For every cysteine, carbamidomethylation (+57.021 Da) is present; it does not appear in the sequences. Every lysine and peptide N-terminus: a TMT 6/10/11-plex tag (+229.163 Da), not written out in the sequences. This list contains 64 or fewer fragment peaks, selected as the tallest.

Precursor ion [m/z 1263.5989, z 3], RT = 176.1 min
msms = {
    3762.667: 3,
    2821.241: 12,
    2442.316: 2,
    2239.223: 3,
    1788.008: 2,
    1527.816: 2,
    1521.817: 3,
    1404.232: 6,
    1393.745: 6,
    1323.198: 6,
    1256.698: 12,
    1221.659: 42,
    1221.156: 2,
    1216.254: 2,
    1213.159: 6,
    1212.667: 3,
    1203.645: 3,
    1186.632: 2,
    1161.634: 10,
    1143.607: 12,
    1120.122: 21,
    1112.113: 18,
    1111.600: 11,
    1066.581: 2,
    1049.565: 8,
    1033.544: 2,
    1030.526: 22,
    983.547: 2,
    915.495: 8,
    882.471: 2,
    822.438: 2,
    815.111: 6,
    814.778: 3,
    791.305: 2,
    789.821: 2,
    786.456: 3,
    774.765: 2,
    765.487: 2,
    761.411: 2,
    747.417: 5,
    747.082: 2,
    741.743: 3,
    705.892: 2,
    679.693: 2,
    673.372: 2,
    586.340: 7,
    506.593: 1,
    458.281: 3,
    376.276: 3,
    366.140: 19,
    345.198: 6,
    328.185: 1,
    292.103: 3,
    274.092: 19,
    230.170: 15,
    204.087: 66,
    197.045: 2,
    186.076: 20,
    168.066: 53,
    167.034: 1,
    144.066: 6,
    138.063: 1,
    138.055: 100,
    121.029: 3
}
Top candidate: DLQSLEDILHQVEN[+1548.5448]K isolated at M+1 - 90%
Elemental formula: C151[13C]8H261N27[15N]2O75; Theoretical neutral mass: 3786.7710 Da; Matched intensity: 81%; Backbone bonds with an ion: 12 of 14; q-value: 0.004; Residues whose order the peaks leave open: V12-N14
Ion assignments:
- 376.276: y1
- 983.547: y6
- 345.198: b1
- 458.281: b2
- 586.340: b3
- 673.372: b4
- 786.456: b5
- 915.495: b6
- 1030.526: b7
- 1143.607: b8
- 1256.698: b9
- 1393.745: b10
- 1521.817: b11
- 761.411: b11^2
- 882.471: y13-H2O^2
- 138.055: oxonium HexNAc fragment
- 144.066: oxonium HexNAc fragment
- 168.066: oxonium HexNAc-2H2O
- 186.076: oxonium HexNAc-H2O
- 204.087: oxonium HexNAc
- 274.092: oxonium NeuAc-H2O
- 292.103: oxonium NeuAc
- 366.140: oxonium HexHexNAc
- 747.082: Y0^3
- 814.778: Y1^3
- 1120.122: Y0^2
- 1221.659: Y1^2
- 1323.198: Y2^2
- 1404.232: Y3^2
- 2239.223: Y0
- 2442.316: Y1
- 230.170: cleaved tag
- 747.417: Y0^3 iso1
- 815.111: Y1^3 iso1

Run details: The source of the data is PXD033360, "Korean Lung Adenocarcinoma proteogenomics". The biological source of the sample is Homo sapiens. Cleavage enzyme: trypsin. The instrument was Q Exactive, and the fragmentation method was HCD.